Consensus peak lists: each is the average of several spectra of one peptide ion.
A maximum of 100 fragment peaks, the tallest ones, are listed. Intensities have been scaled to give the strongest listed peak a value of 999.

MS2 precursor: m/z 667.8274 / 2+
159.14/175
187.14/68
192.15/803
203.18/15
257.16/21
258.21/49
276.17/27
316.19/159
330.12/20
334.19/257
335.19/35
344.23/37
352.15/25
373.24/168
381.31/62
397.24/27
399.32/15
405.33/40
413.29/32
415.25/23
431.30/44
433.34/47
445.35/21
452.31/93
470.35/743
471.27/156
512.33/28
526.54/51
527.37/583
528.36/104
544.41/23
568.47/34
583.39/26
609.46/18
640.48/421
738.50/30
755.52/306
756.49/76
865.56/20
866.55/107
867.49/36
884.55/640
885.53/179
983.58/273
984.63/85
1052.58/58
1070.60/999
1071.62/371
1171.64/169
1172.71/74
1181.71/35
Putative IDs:
#1 YTSVEDLGPPEK - 99%
PTMs: none | Intensity explained: 77% | Stretches of unproven order: E11-K12
Peak annotations:
258.21 y2-H2O
276.17 y2
334.19 b3-H2O
352.15 b3
373.24 y3
433.34 b4-H2O
452.31 y4-H2O
470.35 y4
471.27 y4 isotope
527.37 y5
528.36 y5 isotope
640.48 y6
738.50 y7-NH3
755.52 y7
756.49 y7 isotope
865.56 b8
866.55 y8-H2O
884.55 y8
885.53 y8 isotope
983.58 y9
984.63 y9 isotope
1052.58 y10-H2O
1070.60 y10
1071.62 y10 isotope
1171.64 y11
1172.71 y11 isotope

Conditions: The sample under study is from Zea mays. Peptides were fragmented with HCD. Fragments were measured at unit resolution, so match them within 0.5 m/z.